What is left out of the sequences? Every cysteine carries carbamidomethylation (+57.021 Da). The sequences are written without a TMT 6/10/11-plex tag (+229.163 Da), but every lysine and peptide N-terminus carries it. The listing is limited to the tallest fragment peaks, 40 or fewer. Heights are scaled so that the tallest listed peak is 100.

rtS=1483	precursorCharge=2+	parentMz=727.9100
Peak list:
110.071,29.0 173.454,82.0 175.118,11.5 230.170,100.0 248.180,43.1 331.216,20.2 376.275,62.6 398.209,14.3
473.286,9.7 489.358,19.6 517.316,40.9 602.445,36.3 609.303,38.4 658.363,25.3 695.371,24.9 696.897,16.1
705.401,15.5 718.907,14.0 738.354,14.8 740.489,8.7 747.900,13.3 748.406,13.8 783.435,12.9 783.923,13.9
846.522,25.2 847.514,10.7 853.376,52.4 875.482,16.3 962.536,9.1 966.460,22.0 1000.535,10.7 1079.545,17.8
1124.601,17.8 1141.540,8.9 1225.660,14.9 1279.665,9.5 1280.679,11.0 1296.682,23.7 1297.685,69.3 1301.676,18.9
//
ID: TYDEDLLK (prob. 99%)
Modifications: only the fixed ones
Molecular formula: C60[13C]8H109N11[15N]2O21
Calculated monoisotopic mass: 1453.8070 Da
Precursor mass error: -1.1 ppm
Cleavages seen: 6 of 7
Observed mass: 1453.805 Da
Marked peaks: intact tag 230.170 | y1 376.275 | b5 853.376 | b3 609.303 | y3 602.445 | y5 846.522 | b6 966.460 | b1 331.216 | y2 489.358 | b7 1079.545 | y7 1124.601 | b4 738.354 | p-H2O^2 718.907

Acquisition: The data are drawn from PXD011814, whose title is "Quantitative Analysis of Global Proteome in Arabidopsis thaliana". Biological source: Arabidopsis thaliana. Recorded for this sample: material: seedling. Digestion of the proteins employed trypsin. Precursors were fragmented using HCD; instrument: Q Exactive.